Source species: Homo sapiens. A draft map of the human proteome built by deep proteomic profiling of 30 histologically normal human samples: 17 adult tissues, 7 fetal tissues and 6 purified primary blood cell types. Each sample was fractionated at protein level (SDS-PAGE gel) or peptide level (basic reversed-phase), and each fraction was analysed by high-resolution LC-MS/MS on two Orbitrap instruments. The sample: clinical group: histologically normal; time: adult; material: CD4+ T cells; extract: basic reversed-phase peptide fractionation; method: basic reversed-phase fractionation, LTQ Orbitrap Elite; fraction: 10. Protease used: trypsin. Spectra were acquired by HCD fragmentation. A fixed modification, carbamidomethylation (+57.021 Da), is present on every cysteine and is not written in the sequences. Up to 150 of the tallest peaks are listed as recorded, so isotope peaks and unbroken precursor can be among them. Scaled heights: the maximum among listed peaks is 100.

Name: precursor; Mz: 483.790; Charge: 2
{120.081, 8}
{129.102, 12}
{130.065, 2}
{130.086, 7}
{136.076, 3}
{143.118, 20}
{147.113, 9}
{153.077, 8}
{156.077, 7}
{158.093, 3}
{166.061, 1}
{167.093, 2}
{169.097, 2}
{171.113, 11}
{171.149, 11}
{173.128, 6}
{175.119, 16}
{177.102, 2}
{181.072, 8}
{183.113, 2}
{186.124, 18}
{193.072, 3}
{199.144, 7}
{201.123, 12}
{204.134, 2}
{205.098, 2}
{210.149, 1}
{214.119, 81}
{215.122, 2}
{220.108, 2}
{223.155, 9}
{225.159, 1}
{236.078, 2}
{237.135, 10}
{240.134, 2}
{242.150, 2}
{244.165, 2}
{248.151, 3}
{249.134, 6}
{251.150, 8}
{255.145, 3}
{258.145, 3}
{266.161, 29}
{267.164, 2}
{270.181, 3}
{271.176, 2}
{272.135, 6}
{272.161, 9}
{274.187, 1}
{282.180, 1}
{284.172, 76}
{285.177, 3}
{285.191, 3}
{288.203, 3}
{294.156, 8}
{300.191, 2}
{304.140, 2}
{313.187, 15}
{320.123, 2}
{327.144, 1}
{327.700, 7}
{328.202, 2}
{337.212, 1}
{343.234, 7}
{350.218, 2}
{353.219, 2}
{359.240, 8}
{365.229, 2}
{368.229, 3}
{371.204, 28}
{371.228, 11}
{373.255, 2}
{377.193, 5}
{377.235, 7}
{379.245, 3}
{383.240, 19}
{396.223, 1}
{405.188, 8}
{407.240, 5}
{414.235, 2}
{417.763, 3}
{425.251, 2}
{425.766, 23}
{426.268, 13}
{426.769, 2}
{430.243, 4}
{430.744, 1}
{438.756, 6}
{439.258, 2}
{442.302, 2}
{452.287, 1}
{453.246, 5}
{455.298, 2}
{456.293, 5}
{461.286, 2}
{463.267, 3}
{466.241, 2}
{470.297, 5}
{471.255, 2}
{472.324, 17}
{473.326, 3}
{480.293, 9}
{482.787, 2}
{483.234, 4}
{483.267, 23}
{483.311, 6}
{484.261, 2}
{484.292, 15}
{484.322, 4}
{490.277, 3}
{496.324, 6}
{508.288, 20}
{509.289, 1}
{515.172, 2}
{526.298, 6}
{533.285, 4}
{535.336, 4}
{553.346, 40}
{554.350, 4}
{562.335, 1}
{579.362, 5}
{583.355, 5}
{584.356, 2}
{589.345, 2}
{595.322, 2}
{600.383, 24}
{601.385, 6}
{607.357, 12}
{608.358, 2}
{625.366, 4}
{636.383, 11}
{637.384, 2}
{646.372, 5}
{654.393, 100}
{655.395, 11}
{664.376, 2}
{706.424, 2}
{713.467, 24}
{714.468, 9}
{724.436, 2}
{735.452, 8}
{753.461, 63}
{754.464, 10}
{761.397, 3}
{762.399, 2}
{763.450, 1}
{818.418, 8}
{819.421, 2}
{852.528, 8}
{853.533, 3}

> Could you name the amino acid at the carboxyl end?
That is lysine (K).

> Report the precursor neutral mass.
Taking the proton mass 1.00728 off the m/z and then multiplying by 2 gives 965.565 Da.

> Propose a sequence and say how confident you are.
(+43.01)-AVVTGLVHK 99%

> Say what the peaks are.
129.102	y1-H2O
130.086	y1-NH3
143.118	int GL-CO
147.113	y1
171.113	int GL
171.149	int VV-CO
173.128	int VT-CO
183.113	int VT-H2O
186.124	a2
199.144	int VV
201.123	int VT
214.119	b2
215.122	b2 iso1
237.135	int VH
240.134	int VTG-H2O
258.145	int VTG
266.161	y2-H2O
267.164	y2-H2O iso1
270.181	int GLV
272.161	int TGL
282.180	int VVT-H2O
284.172	y2
285.177	y2 iso1
285.191	a3
300.191	int VVT
313.187	b3
327.700	y6²⁺
328.202	y6²⁺ iso1
350.218	int LVH
365.229	y3-H2O
368.229	y7-H2O²⁺
371.228	int VTGL
377.235	y7²⁺
383.240	y3
396.223	b4-H2O
407.240	int GLVH
414.235	b4
417.763	y8-H2O²⁺
453.246	b5-H2O
471.255	b5
496.324	y4
553.346	y5
554.350	y5 iso1
636.383	y6-H2O
637.384	y6-H2O iso1
654.393	y6
655.395	y6 iso1
735.452	y7-H2O
753.461	y7
754.464	y7 iso1
852.528	y8
853.533	y8 iso1

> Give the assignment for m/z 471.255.
m/z: 471.255 | Ion: b5 | Description: the first 5 residues (AVVTG), charge 1+

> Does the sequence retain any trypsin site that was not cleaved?
Count: 0.